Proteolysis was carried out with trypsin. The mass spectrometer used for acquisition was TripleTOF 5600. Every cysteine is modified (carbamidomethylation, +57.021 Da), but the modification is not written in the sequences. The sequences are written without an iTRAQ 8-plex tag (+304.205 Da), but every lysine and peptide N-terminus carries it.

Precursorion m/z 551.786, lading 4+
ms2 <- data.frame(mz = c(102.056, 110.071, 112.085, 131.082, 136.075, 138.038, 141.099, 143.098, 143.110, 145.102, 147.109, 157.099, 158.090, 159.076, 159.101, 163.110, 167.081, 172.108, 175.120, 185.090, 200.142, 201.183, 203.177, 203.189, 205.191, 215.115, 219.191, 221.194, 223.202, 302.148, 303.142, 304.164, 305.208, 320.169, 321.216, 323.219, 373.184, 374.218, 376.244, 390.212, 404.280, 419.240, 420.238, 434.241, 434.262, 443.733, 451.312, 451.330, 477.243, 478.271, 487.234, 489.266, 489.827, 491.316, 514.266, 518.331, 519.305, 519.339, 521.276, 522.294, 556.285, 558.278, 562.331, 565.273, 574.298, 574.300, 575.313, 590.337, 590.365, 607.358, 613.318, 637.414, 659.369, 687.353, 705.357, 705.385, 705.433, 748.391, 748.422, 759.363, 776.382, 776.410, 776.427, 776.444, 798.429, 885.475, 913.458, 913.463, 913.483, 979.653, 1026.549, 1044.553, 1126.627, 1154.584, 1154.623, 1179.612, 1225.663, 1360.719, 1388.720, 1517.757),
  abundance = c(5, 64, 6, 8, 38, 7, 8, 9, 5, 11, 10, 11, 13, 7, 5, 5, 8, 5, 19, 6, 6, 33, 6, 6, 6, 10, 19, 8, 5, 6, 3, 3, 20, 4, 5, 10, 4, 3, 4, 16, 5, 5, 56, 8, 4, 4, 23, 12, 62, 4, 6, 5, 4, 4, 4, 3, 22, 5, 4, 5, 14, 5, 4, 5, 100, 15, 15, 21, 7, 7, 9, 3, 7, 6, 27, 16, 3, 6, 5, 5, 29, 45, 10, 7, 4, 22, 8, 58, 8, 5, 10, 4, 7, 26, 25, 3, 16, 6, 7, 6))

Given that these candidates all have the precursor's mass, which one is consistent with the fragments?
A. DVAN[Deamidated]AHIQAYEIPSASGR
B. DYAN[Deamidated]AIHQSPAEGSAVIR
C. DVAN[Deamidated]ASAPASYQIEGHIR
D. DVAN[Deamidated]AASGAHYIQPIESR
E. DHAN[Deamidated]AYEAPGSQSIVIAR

DVAN[Deamidated]AHIQAYEIPSASGR, option A. Counting the matched b and y ions gives 16 for A, 2 for B, 6 for C, 6 for D and 2 for E.

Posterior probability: 0.99
Interpreted peaks: 102.056 [imm. E], 110.071 [imm. H], 131.082 [int. SA-28], 136.075 [imm. Y], 158.090 [y1-17], 159.076 [int. SA], 175.120 [y1], 215.115 [y2-17], 302.148 [y3-17], 373.184 [y4-17], 390.212 [y4], 420.238 [b1], 477.243 [y5], 491.316 [a2], 519.305 [b2], 556.285 [y6-18], 574.298 [y6], 590.337 [b3], 613.318 [b9^2+], 687.353 [b4-18], 705.385 [b4], 776.410 [b5], 885.475 [a6], 913.463 [b6], 1026.549 [b7], 1154.623 [b8], 1225.663 [b9], 1360.719 [a10], 1388.720 [b10], 1517.757 [b11]